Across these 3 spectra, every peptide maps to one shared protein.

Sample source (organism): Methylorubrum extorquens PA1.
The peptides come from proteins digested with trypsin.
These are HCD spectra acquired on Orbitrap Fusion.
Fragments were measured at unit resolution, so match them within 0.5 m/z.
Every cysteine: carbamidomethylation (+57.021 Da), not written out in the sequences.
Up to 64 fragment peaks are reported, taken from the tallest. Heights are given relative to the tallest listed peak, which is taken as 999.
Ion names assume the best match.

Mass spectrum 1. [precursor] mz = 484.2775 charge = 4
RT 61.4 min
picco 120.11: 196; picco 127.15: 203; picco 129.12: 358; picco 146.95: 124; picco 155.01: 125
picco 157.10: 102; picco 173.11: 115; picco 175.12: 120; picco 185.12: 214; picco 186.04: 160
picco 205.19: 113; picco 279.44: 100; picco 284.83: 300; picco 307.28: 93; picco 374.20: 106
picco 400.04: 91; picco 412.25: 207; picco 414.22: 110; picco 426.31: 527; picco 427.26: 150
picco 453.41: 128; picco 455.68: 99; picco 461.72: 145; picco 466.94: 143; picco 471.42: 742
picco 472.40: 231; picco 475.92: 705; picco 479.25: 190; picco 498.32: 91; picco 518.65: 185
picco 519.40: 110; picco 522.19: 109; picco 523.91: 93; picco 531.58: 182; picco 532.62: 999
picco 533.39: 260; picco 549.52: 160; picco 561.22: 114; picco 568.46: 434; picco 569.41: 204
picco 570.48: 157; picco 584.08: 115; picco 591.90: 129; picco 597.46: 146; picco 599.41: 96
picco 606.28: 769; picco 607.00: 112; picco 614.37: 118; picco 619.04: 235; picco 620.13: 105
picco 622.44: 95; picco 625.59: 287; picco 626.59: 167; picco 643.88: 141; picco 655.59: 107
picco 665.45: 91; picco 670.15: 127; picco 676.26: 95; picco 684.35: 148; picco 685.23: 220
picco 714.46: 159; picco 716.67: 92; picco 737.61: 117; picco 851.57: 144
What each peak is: y4 374.20; y5 +P 471.42; y6 +P 568.46; y6^2+ 284.83; y7 +G 625.59; b6 599.41; b7 +D 714.46; b8 +H 851.57; b8^2+ 426.31; b9^2+ +V 475.92; b10^2+ +L 532.62; b11^2+ +F 606.28; b12^2+ +V 655.59; y1-H2O 129.12; y5-H2O 453.41; imm(F) 120.11; y5 13C 472.40; y6 13C 569.41
Candidate peptides:
* KTGQALDHVLFVGPPGLGK (high)

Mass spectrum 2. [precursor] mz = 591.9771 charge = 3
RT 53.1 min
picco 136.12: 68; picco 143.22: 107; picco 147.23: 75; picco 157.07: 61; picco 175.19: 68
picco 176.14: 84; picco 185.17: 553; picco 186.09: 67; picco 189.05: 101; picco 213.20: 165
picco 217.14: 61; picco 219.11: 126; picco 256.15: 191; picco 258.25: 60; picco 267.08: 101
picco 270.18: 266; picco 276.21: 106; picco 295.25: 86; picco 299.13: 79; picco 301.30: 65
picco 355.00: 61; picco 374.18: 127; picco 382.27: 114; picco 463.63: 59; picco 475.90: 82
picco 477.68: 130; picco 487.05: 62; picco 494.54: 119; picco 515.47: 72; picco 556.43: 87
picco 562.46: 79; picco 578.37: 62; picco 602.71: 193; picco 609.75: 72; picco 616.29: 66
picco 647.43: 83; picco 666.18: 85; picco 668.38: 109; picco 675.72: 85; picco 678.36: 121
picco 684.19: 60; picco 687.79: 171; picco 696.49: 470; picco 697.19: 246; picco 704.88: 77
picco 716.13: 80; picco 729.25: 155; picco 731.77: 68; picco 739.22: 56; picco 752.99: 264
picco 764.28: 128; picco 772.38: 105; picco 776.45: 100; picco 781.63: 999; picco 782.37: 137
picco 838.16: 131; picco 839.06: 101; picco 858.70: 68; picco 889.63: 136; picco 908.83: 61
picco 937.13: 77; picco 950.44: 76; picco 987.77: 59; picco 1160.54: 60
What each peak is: y1 +R 175.19; y3 +AK 374.18; y5 +EI 616.29; y9^2+ 494.54; y11^2+ +SE 602.71; y13^2+ +GM 696.49; y14^2+ +L 752.99; y15^2+ +G 781.63; y16^2+ +L 838.16; b2 +VL 213.20; b3 +G 270.18; y1-H2O 157.07; y15-H2O^2+ 772.38; a2 185.17
Candidate peptides:
* VLGLGMSEEGANEIAKR (high)

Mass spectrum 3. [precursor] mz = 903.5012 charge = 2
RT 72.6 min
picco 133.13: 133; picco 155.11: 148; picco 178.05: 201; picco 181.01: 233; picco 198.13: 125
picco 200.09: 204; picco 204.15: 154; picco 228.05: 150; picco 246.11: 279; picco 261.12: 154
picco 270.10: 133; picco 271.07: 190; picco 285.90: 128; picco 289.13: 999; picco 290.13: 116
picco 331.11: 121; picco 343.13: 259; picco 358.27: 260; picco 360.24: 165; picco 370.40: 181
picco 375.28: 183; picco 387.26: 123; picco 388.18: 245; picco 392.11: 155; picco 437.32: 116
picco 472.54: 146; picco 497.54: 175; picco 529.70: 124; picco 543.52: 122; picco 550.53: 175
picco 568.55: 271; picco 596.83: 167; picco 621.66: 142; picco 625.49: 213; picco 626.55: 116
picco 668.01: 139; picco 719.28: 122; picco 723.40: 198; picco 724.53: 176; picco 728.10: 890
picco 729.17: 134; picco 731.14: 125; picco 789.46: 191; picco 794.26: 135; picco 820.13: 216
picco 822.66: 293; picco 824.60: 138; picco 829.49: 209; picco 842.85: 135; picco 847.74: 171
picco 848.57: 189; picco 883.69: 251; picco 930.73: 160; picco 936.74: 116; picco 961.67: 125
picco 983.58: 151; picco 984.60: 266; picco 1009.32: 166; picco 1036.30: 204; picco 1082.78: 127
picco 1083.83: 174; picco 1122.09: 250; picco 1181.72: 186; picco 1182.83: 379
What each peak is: y2 +GK 204.15; y6 568.55; y7 +G 625.49; y8 +V 724.53; y10 +LF 984.60; y11 +V 1083.83; y16^2+ 824.60; b4 358.27; b7 +LDH 723.40; b10 +VLF 1082.78; b11 +V 1181.72; b3-NH3 270.10; y7 13C 626.55
Candidate peptides:
* TGQALDHVLFVGPPGLGK (high)

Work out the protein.
Holliday junction branch migration complex subunit RuvB (ruvB, A0A1S1P2T6).

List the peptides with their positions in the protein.
KTGQALDHVLFVGPPGLGK (54-72), TGQALDHVLFVGPPGLGK (55-72), VLGLGMSEEGANEIAKR (203-219).

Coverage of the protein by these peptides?
covered=36; length=356 residues; coverage=10%